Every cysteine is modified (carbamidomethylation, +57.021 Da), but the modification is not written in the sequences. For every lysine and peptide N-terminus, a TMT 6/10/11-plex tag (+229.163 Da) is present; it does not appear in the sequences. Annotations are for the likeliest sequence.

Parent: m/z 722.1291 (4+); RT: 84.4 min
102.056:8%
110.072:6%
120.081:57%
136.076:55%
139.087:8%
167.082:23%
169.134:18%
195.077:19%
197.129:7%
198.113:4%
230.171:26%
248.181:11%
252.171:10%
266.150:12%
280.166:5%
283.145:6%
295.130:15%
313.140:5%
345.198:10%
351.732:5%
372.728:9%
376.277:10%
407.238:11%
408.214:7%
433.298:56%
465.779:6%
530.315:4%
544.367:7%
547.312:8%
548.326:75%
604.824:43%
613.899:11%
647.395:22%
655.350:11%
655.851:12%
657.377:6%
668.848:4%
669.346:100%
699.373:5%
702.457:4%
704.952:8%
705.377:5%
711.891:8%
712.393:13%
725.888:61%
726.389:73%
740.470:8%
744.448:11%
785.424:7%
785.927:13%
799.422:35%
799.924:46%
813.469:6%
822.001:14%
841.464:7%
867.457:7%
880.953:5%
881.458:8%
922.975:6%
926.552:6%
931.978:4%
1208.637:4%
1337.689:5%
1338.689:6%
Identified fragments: 376.277 y1; 433.298 y2; 548.326 y3; 647.395 y4; 744.448 y5; 372.728 y5²⁺; 345.198 b1; 702.457 b2; 351.732 b2²⁺; 465.779 b4²⁺; 547.312 b5²⁺; 1208.637 b6; 604.824 b6²⁺; 1337.689 b7; 669.346 b7²⁺; 725.888 b8²⁺; 799.422 b9²⁺; 880.953 b10²⁺; 530.315 y3-H2O; 266.150 y3-NH3²⁺; 813.469 y6-H3PO4; 407.238 y6-H3PO4²⁺; 926.552 y7-H3PO4; 169.134 PV-CO internal; 197.129 PV internal; 102.056 imm E; 120.081 imm F; 136.076 imm Y; 230.171 cleaved tag; 726.389 b8²⁺+i; 799.924 b9²⁺+i; 881.458 b10²⁺+i; 1338.689 b7+i
Possible sequences: {"DKPMYDEIFYTLS(+79.97)PVDGK": "very high"}
Modified residues: phosphorylation on S13 | Chemical formula: C121[13C]12H205N23[15N]3O40PS | Monoisotopic mass: 2884.4578 Da | Matched intensity: 75% | Cleavages seen: 14 of 17 | From protein: EH domain-containing protein 3 (Ehd3, Q9QXY6) | Precursor neutral mass: 2884.487 Da | Residues the ladder does not order: P3-M4, T11-S13

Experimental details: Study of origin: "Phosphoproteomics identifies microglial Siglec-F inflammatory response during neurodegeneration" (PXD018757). The sample comes from Mus musculus. Recorded for this sample: method: TMT labelled, phosphopeptide enrichment, LC-MS/MS. Enzyme used for proteolysis: trypsin. The fragments were produced by HCD.